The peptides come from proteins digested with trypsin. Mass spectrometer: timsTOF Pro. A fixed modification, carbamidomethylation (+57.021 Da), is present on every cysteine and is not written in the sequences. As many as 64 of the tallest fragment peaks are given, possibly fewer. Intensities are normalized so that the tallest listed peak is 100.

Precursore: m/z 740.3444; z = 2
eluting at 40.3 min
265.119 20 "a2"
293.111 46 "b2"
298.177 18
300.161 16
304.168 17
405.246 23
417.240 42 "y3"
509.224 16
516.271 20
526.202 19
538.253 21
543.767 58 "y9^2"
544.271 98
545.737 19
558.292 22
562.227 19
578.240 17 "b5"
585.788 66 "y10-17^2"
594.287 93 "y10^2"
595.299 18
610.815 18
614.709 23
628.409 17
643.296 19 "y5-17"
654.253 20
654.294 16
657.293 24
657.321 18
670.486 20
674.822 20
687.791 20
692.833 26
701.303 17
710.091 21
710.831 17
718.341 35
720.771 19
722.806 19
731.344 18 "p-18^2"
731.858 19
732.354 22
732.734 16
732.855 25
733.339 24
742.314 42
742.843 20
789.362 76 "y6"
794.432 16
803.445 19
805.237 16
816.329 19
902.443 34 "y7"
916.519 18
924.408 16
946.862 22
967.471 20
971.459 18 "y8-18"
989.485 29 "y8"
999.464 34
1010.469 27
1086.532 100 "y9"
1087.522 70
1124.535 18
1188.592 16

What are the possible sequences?
YETPSLEQDLER
Chance of being right: 0.99

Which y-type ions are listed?
y3, y6, y7, y8, y9 and y10.

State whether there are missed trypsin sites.
Missed cleavages: none.

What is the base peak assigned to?
The peak at m/z 1086.532 is assigned to y9, which represents the last 9 residues (PSLEQDLER), charge 1+.

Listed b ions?
b2 and b5.